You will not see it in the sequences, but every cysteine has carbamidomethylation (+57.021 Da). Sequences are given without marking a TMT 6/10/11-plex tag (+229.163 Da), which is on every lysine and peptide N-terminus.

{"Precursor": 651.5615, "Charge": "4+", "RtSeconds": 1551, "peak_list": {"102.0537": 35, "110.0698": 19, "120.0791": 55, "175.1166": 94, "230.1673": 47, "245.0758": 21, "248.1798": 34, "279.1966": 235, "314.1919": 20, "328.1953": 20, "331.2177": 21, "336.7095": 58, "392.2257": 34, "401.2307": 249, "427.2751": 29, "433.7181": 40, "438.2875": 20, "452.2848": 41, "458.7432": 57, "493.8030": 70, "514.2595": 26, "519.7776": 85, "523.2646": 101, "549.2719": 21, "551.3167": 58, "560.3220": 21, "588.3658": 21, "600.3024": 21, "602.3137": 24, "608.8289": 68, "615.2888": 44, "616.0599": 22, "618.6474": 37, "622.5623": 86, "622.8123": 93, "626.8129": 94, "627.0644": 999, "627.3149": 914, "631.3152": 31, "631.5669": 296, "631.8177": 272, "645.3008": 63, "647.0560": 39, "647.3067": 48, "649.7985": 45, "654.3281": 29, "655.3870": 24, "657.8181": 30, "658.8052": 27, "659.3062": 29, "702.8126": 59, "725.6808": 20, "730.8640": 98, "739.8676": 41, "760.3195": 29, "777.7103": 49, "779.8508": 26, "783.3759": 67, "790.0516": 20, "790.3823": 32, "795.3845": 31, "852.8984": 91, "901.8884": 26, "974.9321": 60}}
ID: TSQKT[Phospho]DDEDEDEDLLRR
Probability correct: 55%
Other possibilities: T[Phospho]SQKTDDEDEDEDLLRR, probability 25%; TS[Phospho]QKTDDEDEDEDLLRR, probability 15%
These differ only in where the modification sits.
Protein: U3 small nucleolar RNA-associated protein 18 homolog isoform X1 (utp18, A0AC58HZ24)
Residues: 154-170
Observed mass: 2602.217 Da
Annotated peaks under the best match:
  175.1166 y1
  279.1966 y4²⁺
  336.7095 y5²⁺
  401.2307 y6²⁺
  458.7432 y7²⁺
  523.2646 y8²⁺
  645.3008 y10²⁺
  702.8126 y11²⁺
  760.3195 y12²⁺
  331.2177 b1
  452.2848 b4²⁺
  600.3024 b6²⁺
  657.8181 b7²⁺
  779.8508 b9²⁺
  901.8884 b11²⁺
  314.1919 y2-NH3
  427.2751 y3-NH3
  655.3870 y5-NH3
  328.1953 y5-NH3²⁺
  392.2257 y6-H2O²⁺
  514.2595 y8-H2O²⁺
  493.8030 b5-H3PO4²⁺
  551.3167 b6-H3PO4²⁺
  608.8289 b7-H3PO4²⁺
  730.8640 b9-H3PO4²⁺
  795.3845 b10-H3PO4²⁺
  852.8984 b11-H3PO4²⁺
  974.9321 b13-H3PO4²⁺
  627.0644 parent-H3PO4⁴⁺
  647.0560 parent-H2O⁴⁺
  647.3067 parent-NH3⁴⁺
  245.0758 internal DE
  102.0537 Imm-E
  230.1673 tag ion
  627.3149 parent-H3PO4⁴⁺ iso1

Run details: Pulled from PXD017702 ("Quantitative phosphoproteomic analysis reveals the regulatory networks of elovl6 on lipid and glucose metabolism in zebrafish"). Taxonomy: Danio rerio. Conditions of this sample: material: liver; extract: IMAC phosphopeptide enrichment; tmt mix: wild type and elovl6 knockout livers. Proteolytic enzyme: trypsin. Acquisition details: instrument Q Exactive Plus, fragmentation HCD.